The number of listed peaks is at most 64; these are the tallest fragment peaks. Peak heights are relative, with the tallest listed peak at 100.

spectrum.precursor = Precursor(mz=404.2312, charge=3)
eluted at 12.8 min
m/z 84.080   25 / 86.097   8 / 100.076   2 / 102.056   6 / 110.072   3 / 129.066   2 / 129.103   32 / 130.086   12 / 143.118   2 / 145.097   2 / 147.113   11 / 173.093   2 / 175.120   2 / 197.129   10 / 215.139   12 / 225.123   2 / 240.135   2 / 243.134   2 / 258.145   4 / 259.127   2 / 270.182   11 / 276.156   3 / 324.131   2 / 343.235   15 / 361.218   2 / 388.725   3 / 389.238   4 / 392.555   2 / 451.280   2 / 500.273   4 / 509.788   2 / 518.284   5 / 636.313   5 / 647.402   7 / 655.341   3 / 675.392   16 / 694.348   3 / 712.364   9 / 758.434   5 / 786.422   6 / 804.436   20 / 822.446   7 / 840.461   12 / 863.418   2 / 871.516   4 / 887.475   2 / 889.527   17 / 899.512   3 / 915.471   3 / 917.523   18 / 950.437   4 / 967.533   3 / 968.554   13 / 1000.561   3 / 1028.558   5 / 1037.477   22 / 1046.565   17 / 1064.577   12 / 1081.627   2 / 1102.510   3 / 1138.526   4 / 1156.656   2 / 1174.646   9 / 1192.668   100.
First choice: EIKKGHEIEK
Match probability: 0.99
Alternatives: none found
PTMs: none | Precursor mass error: +0.0 ppm | Explained intensity: 53% | Backbone bonds with an ion: 9 of 9 | Source protein: Microtubule-associated tumor suppressor 1 (MTUS1, Q9ULD2) | Position in protein: 1072-1081 | Order taken from the database: none
Fragment ions: y1+ +K 147.113, y2+ +E 276.156, y3+ +I 389.238, y4+ +E 518.284, y5+ +H 655.341, y6+ +G 712.364, y7+ +K 840.461, y8+ +K 968.554, y9+ +I 1081.627, y9+++ 361.218, b2+ +EI 243.134, b7+ 822.446, b9+ +IE 1064.577, y1-H2O+ 129.103, y1-NH3+ 130.086, y2-H2O+ 258.145, y2-NH3+ 259.127, y4-H2O+ 500.273, y6-H2O+ 694.348, b2-H2O+ 225.123, b6-H2O+ 675.392, b7-H2O+ 804.436, b8-H2O+ 917.523, b9-H2O+ 1046.565, a1+ 102.056, a2+ 215.139, a3+ 343.235, GHE internal 324.131, KKGH internal 451.280, immonium K-NH3 84.080, immonium L/I 86.097, immonium H 110.072

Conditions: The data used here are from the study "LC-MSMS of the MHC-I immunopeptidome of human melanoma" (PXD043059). Sample organism: Homo sapiens. Experimental condition: extract: MHC class I immunoprecipitated peptides. The peptides were analyzed without enzymatic digestion. Acquisition instrument: orbitrap.